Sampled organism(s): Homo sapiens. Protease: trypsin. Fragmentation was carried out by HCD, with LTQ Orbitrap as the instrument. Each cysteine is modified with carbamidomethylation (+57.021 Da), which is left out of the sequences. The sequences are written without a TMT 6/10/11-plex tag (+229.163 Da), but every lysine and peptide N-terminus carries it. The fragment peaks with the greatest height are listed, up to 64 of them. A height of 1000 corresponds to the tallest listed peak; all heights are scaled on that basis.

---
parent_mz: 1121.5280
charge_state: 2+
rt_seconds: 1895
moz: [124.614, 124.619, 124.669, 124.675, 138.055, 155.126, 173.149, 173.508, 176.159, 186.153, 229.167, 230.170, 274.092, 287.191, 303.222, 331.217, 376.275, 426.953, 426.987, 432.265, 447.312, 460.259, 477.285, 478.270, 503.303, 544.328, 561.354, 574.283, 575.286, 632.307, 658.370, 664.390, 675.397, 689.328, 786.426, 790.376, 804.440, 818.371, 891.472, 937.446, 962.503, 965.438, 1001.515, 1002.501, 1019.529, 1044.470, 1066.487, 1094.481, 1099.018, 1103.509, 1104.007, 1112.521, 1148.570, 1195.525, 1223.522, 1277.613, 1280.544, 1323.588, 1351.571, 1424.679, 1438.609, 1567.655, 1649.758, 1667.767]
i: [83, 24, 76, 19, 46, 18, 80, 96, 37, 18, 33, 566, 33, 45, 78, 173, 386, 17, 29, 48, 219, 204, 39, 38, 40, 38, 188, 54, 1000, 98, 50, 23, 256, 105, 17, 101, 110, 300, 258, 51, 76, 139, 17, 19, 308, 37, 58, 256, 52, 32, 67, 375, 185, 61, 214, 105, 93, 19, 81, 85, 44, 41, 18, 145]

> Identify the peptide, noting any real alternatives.
TEDGGEFEEGASENNAK
Chance of being right: 99%

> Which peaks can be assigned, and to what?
{"cleaved tag": 230.170, "a1": 303.222, "b1": 331.217, "y1": 376.275, "a2": 432.265, "y2": 447.312, "b2": 460.259, "y3-NH3": 544.328, "y3": 561.354, "b3": 575.286, "b4": 632.307, "y4-NH3": 658.370, "y4": 675.397, "b5": 689.328, "y5-H2O": 786.426, "a6": 790.376, "y5": 804.440, "b6": 818.371, "y6": 891.472, "a7": 937.446, "y7": 962.503, "b7": 965.438, "y8-H2O": 1001.515, "y8-NH3": 1002.501, "y8": 1019.529, "a8": 1066.487, "b8": 1094.481, "parent-H2O(2+)": 1112.521, "y9": 1148.570, "a9": 1195.525, "b9": 1223.522, "y10": 1277.613, "b10": 1280.544, "a11": 1323.588, "b11": 1351.571, "y11": 1424.679, "b12": 1438.609, "b13": 1567.655, "y14-H2O": 1649.758, "y14": 1667.767}

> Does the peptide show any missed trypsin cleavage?
None present.

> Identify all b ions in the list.
b1, b2, b3, b4, b5, b6, b7, b8, b9, b10, b11, b12 and b13.